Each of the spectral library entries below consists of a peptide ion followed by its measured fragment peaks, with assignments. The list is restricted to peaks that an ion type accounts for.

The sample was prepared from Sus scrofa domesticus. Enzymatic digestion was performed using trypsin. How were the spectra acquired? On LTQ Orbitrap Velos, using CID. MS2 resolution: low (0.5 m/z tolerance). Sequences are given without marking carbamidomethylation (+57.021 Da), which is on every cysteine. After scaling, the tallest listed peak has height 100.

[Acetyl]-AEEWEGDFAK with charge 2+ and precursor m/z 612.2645
218.33|6% <y2>
243.17|15% <b2>
365.35|21% <y3>
372.19|44% <b3>
463.26|4% <y4-NH3>
480.40|21% <y4>
491.51|13% <y8 2+>
530.33|25% <a4>
537.39|100% <y5>
538.44|13% <y5 isotope>
546.96|25% <y9-H2O 2+>
555.74|25% <y9 2+>
558.12|43% <b4>
559.29|16% <b4 isotope>
648.45|5% <y6-H2O>
666.36|53% <y6>
687.28|39% <b5>
744.43|9% <b6>
834.44|5% <y7-H2O>
852.46|46% <y7>
859.47|5% <b7>
981.51|24% <y8>
989.45|7% <b8-NH3>
1006.43|4% <b8>
1077.48|18% <b9>
1078.38|9% <b9 isotope>
Confidence: 99%

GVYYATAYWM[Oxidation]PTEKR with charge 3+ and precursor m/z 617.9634
303.39|3% <y2>
320.23|14% <b3>
455.19|9% <a4>
483.31|8% <b4>
554.25|9% <b5>
563.90|5% <y8 2+>
566.00|31% <y13 3+>
630.38|4% <y5>
649.99|23% <y10 2+>
655.46|6% <b6>
685.59|52% <y11 2+>
726.32|3% <b7>
767.09|83% <y12 2+>
848.79|100% <y13 2+>
Confidence: 99%